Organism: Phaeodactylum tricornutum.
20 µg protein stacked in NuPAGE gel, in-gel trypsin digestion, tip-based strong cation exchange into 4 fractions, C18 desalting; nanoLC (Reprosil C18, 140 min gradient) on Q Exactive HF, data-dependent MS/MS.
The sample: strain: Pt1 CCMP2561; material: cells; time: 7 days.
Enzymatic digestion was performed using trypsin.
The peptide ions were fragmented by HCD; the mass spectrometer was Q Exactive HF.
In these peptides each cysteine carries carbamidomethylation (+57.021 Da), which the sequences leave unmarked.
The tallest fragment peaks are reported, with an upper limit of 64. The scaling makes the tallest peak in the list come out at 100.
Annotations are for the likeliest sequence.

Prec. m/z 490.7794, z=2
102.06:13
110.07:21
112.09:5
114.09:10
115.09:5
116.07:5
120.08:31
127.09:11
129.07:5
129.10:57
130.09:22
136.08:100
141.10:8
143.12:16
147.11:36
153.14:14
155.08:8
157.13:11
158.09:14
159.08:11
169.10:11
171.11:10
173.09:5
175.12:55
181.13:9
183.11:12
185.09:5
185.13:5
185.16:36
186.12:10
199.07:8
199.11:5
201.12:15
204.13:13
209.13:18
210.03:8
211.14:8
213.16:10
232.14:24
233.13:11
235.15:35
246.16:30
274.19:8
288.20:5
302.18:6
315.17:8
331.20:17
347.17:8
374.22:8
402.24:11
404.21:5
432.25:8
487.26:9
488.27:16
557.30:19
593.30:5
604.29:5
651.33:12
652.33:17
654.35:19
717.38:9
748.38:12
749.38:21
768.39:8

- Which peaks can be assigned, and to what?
  175.12 (y1 +R) | 246.16 (y2 +A) | 557.30 (y5 +PVD) | 654.35 (y6 +P) | 768.39 (y7 +N) | 213.16 (b2 +LV) | 158.09 (y1-NH3) | 185.16 (a2) | 112.09 (R-NH3 immonium)

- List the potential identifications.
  {"LVNPPVDAR": "99%"}

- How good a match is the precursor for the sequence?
  A theoretical m/z of 490.7798 puts the error at -0.8 ppm.

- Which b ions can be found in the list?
  b2.

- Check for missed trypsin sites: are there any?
  Missed sites: 0.

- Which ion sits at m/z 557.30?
  The peak at m/z 557.30 is assigned to y5, which represents the last 5 residues (PVDAR), charge 1+.